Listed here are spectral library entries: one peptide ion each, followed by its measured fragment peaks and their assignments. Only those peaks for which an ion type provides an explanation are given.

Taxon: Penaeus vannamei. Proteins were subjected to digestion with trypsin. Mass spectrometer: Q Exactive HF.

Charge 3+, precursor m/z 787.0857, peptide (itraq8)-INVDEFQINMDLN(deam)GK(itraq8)
101.072	16	immonium Q
228.134	15	IN internal
246.091	15	NM internal
276.134	30	FQ internal
305.210	31	intact tag
418.294	55	b1
451.315	46	y1
508.338	87	y2
532.338	30	b2
623.364	65	y3
631.406	35	b3
736.452	30	y4
746.438	40	b4
851.479	38	y5
875.476	100	b5
1022.547	35	b6
1096.562	20	y7
1150.602	57	b7
Probability: 99%

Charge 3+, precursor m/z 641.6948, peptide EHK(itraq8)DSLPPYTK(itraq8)
110.071	48	immonium H
249.097	15	b2-H2O
267.109	16	b2
398.714	17	b4-H2O^2
406.743	19	y4^2
442.231	23	b5-H2O^2
451.231	17	b5^2
451.310	34	y1
455.270	100	y5^2
507.778	16	b6^2
552.366	25	y2
812.482	31	y4
909.536	47	y5
Probability: 99%

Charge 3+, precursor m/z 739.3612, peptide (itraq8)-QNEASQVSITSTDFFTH
101.071	15	immonium Q
110.072	100	immonium H
156.077	39	y1
257.124	30	y2
305.208	32	intact tag
433.265	36	b1
618.800	26	y11-H2O^2
676.346	29	b3
747.388	32	b4
834.419	14	b5
955.409	19	y8
962.480	34	b6
1130.561	15	b8-H2O
Probability: 99%

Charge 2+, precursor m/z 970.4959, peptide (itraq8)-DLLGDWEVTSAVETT
102.055	19	y1-H2O
159.092	28	immonium W
201.124	14	VT internal
203.103	18	y2-H2O
221.113	18	y2
229.118	20	EV internal
330.164	18	EVT internal
420.234	36	b1
533.318	27	b2
646.402	41	b3
818.451	71	b5
1004.528	38	b6
1133.572	100	b7
1232.642	25	b8
Probability: 99%